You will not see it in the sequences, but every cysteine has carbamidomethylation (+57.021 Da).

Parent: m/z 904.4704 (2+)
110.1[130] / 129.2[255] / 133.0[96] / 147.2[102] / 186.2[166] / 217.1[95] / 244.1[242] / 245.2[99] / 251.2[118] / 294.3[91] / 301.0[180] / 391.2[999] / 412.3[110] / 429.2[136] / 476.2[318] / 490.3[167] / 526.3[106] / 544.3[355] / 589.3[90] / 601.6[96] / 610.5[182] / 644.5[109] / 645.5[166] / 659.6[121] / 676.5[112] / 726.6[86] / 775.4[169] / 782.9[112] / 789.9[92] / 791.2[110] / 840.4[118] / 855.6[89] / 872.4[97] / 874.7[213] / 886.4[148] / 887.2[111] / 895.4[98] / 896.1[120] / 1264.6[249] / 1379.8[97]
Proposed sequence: DQGKDPAQLEHVVPFK (0.99)
Modified residues: none | Molecular formula: C81H126N22O25 | Calculated monoisotopic mass: 1806.9264 Da | Mass error: -0.1 ppm | Share of listed intensity explained: 61% | Cleavages seen: 12 of 15 | Precursor neutral mass: 1806.926 Da
Peak labels: imm H (110.1), y1-H2O+ (129.2), y1+ (147.2), b2+ (244.1), y2+ (294.3), b3+ (301.0), y3+ (391.2), b4-NH3+ (412.3), b4+ (429.2), y4+ (490.3), b5-H2O+ (526.3), b5+ (544.3), y5+ (589.3), b11++ (610.5), y6+ (726.6), y14++ (782.9), b8+ (840.4), y7+ (855.6), precursor-H2O++ (895.4), y11+ (1264.6), y12+ (1379.8)

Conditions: Experimental condition: organism: Salmonella enterica serovar Typhimurium; material: cells; medium: M9CA medium with glucose. Proteolysis was carried out with trypsin. Tandem mass spectra were obtained on Orbitrap Fusion Lumos. Fragment m/z values are accurate only to about 0.5.